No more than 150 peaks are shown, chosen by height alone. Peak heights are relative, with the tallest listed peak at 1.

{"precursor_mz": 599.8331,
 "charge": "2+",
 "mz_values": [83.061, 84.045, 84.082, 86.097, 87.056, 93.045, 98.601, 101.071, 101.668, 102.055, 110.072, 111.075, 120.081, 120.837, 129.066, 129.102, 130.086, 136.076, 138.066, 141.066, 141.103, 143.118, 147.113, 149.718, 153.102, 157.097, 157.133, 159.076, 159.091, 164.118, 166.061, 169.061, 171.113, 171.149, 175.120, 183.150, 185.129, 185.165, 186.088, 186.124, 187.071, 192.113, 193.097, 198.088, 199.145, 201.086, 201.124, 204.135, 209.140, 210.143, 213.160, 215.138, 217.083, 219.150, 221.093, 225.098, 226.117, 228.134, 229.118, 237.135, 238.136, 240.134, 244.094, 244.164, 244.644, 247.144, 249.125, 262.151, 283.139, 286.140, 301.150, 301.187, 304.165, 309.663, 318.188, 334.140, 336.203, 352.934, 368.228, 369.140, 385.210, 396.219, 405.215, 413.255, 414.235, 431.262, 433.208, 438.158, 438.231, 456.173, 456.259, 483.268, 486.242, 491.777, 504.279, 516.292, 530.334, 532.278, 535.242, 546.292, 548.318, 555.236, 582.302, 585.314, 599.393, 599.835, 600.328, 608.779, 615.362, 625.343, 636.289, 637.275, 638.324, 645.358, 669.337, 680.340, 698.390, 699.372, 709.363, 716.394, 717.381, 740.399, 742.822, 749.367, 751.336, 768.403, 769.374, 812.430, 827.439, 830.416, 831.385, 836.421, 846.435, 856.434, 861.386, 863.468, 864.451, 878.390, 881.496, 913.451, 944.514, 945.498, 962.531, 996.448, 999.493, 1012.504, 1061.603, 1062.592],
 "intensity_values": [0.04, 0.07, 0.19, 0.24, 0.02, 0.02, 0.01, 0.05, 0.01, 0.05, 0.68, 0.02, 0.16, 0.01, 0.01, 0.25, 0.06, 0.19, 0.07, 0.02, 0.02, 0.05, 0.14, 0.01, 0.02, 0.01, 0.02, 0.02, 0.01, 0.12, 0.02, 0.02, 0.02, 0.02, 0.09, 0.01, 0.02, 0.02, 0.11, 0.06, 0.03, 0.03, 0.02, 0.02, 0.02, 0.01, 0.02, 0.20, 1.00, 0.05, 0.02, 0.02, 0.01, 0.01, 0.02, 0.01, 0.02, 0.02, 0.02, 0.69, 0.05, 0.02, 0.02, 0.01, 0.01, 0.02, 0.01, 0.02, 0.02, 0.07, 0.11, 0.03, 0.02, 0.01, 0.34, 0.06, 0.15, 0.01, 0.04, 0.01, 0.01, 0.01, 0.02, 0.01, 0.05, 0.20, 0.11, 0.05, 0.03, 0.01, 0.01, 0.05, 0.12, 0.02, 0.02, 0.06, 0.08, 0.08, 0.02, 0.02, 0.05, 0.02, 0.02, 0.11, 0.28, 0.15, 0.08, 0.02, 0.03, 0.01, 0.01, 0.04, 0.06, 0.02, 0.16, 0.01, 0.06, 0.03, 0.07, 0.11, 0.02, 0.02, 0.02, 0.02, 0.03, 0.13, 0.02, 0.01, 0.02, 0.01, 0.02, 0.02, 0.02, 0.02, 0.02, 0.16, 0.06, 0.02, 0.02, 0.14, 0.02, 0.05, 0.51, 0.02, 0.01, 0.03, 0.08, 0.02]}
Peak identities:
m/z 209.140: a2
m/z 237.135: b2
m/z 110.072: imm(H)
m/z 962.531: y9
m/z 129.102: y1-H2O
m/z 86.097: imm(L/I)
m/z 431.262: y4
m/z 204.135: y2
m/z 84.082: imm(K-NH3)
m/z 863.468: y8
m/z 669.337: b6
m/z 120.081: imm(F)
m/z 336.203: b3
m/z 599.835: p^2
m/z 147.113: y1
m/z 768.403: b7
m/z 433.208: int. VFGE
m/z 716.394: y7
m/z 301.150: y3-NH3
m/z 1061.603: y10
m/z 530.334: y5
m/z 84.045: imm(E-H2O)
m/z 286.140: int. GEV
m/z 698.390: y7-H2O
m/z 130.086: y1-NH3
m/z 334.140: int. FGE
m/z 186.124: y2-H2O
m/z 210.143: a2 13C
m/z 414.235: y4-NH3
m/z 238.136: b2 13C
m/z 102.055: imm(E)
m/z 483.268: b4
m/z 945.498: y9-NH3
m/z 187.071: int. GE
m/z 699.372: y7-NH3
m/z 228.134: int. LN
m/z 846.435: y8-NH3
m/z 199.145: int. VV
m/z 881.496: b8
m/z 169.061: int. GE-H2O
m/z 185.165: int. VL-CO
m/z 247.144: int. VF
m/z 87.056: imm(N)
m/z 229.118: int. EV
m/z 111.075: imm(H) 13C
m/z 213.160: int. VL
m/z 171.149: int. VV-CO
m/z 201.124: int. EV-CO
m/z 159.076: int. GE-CO
m/z 944.514: y9-H2O
m/z 304.165: int. VFG
m/z 219.150: int. VF-CO
m/z 413.255: y4-H2O
First choice: HVVFGEVLNGK, probability 99%
Mods: none | Monoisotopic mass: 1197.6506 Da | Explained intensity: 65% | Neutral mass: 1197.652 Da | Order not shown by the fragments: G5-E6

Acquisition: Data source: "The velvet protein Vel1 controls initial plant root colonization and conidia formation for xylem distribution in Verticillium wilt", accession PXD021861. Source organism: Verticillium dahliae JR2. Experimental condition: strain: JR2; material: mycelium; medium: potato dextrose medium; time: 72 h growth; extract: GFP-Trap affinity pull-down. The proteins had been digested by trypsin. Measured on Q Exactive HF. The peak lists were processed by MaxQuant, which moves fragments of known charge to their 1+ m/z.